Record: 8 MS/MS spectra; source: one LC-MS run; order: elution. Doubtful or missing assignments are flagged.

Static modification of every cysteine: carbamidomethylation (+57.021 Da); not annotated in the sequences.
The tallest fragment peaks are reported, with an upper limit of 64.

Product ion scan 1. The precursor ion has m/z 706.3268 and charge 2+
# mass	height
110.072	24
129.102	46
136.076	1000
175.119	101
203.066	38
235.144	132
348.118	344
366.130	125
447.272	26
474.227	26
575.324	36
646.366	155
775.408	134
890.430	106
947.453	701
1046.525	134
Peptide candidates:
#1 SYDVPDNGLEFR [favoured]
Annotation:
ion	m/z
y1	175.119
y8	947.453
y8^2+	474.227
y9	1046.525
b3	366.130
b3-H2O	348.118
immonium Y	136.076

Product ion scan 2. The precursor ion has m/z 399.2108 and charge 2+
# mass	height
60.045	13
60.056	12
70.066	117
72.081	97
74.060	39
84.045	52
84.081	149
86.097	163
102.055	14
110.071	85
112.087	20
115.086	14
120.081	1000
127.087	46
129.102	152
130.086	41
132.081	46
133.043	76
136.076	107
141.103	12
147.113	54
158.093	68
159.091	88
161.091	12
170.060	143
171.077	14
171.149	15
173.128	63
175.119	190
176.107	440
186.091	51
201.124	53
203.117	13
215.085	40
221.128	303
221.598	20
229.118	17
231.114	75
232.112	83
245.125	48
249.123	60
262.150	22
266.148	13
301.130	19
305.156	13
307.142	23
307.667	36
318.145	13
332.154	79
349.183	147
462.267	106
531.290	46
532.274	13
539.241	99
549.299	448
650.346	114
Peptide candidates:
#1 FTSLSSR [secure]
Calculated mass: 796.4079 Da
Share of listed intensity explained: 58%
Bonds covered: 6 of 6
Protein: Actin-interacting protein 1 (DPMN_067176, A0A9D4BL51)
Residues: 391-397
Residues the ladder does not order: none
Annotation:
ion	m/z
y1	175.119
y2	262.150
y3	349.183
y4	462.267
y5	549.299
y6	650.346
b2	249.123
y1-NH3	158.093
y2-NH3	245.125
y3-NH3	332.154
y5-H2O	531.290
y5-NH3	532.274
y5-H2O^2+	266.148
b2-H2O	231.114
b3-H2O	318.145
a2	221.128
internal-SL-CO	173.128
internal-SL	201.124
immonium S	60.045
immonium T	74.060
immonium L/I	86.097
immonium R-NH3	112.087
immonium F	120.081

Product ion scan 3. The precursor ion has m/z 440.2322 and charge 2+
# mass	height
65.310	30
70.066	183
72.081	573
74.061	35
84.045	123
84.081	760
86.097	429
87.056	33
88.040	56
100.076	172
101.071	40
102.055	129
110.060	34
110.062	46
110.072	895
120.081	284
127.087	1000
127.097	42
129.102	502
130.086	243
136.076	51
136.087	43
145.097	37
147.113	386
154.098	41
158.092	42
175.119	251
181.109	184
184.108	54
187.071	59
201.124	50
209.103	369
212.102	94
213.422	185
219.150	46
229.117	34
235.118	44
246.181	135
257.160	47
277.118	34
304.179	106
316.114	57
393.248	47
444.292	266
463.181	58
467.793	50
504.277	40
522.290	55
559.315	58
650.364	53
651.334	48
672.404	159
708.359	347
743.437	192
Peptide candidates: none found

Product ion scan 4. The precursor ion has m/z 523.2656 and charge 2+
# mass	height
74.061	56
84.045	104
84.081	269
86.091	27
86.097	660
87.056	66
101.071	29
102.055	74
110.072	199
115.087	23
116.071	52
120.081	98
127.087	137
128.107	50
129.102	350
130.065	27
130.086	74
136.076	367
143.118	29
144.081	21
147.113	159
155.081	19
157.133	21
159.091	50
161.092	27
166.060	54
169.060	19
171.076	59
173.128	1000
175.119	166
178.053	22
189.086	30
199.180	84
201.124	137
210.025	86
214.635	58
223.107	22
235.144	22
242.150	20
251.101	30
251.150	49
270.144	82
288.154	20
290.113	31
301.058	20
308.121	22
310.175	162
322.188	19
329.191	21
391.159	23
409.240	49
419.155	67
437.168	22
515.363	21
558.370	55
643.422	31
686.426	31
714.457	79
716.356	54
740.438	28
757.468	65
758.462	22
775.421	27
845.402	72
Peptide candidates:
#1 SIEGSYVYK [uncertain]
Annotation:
ion	m/z
y1	147.113
y2	310.175
y3	409.240
y6	716.356
y7	845.402
b2	201.124
y1-H2O	129.102
y1-NH3	130.086
a2	173.128
internal-SY-CO	223.107
internal-SY	251.101
internal-GSY-H2O	290.113
internal-GSY	308.121
internal-EGSY	437.168
immonium E-H2O	84.045
immonium K-NH3	84.081
immonium L/I	86.097
immonium E	102.055
immonium Y	136.076

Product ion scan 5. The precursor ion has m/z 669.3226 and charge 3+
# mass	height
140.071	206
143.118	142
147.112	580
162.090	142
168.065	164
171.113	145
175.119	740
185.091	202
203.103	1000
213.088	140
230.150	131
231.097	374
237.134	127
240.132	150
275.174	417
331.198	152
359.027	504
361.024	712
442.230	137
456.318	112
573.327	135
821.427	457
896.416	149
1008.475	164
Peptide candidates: no peptide assigned

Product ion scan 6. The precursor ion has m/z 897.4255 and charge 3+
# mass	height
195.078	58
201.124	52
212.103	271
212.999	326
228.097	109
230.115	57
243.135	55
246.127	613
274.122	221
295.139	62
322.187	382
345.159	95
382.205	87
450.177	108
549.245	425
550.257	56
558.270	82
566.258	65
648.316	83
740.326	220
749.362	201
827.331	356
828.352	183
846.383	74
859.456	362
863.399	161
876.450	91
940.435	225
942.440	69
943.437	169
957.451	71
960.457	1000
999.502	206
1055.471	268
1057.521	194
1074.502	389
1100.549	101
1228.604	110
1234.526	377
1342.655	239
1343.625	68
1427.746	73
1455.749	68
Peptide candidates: not identified

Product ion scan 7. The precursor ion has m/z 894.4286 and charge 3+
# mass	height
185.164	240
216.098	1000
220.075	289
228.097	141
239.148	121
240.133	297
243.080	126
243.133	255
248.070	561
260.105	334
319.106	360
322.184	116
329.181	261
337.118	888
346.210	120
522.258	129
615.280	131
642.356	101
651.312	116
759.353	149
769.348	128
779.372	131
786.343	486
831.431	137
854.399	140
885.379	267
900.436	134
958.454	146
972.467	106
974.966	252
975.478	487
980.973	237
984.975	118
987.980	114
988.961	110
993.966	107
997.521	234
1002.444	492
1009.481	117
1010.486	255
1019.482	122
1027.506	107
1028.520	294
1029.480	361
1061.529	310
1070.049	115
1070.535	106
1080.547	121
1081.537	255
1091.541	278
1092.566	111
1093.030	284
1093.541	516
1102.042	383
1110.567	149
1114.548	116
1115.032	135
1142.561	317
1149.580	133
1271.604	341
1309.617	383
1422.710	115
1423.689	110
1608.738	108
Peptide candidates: unassigned

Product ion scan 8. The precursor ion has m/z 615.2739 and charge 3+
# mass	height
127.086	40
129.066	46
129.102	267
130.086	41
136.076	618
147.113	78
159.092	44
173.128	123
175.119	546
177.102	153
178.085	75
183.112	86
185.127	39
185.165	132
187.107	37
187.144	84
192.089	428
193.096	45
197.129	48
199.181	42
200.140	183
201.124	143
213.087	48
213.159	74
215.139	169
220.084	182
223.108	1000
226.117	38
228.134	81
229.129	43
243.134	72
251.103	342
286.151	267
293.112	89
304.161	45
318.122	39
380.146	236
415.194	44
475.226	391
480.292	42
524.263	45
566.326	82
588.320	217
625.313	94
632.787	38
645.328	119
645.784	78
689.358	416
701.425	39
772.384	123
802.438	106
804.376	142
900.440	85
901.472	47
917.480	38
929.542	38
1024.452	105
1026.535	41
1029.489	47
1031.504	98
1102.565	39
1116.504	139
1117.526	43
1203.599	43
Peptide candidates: no reliable match

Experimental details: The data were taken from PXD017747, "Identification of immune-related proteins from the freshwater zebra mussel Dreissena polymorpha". The sample material stems from Dreissena polymorpha. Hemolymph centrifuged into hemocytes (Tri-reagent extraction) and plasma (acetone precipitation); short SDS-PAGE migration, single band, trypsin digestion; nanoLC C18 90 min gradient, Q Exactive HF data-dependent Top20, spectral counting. Cleavage enzyme: trypsin. Measurements were performed with Q Exactive HF as the instrument.